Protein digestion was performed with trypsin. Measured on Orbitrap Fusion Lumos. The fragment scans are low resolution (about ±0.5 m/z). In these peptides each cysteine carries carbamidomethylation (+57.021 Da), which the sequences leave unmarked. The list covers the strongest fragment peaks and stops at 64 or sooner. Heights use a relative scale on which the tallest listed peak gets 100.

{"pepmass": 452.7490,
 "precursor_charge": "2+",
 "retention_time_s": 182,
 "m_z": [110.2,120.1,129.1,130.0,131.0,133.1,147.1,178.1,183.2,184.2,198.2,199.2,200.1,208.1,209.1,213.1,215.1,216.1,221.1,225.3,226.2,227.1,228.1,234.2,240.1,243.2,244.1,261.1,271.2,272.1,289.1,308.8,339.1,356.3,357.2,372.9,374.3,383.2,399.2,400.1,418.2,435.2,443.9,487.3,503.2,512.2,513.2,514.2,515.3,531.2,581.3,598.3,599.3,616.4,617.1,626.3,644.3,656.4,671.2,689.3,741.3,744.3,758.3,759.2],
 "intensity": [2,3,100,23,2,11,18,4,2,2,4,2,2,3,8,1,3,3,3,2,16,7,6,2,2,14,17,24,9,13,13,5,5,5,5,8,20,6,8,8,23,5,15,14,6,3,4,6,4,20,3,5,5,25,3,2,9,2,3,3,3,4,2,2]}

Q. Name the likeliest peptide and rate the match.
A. {"CKEILNK": "very high"}

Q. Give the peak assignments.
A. 147.1: y1, 374.3: y3, 487.3: y4, 616.4: y5, 289.1: b2, 418.2: b3, 531.2: b4, 644.3: b5, 129.1: y1-H2O, 243.2: y2-H2O, 598.3: y5-H2O, 271.2: b2-H2O, 272.1: b2-NH3, 513.2: b4-H2O, 514.2: b4-NH3, 626.3: b5-H2O, 741.3: b6-NH3, 133.1: a1, 244.1: y2-NH3 or y4++, 261.1: y2 or a2, 443.9: p-H2O++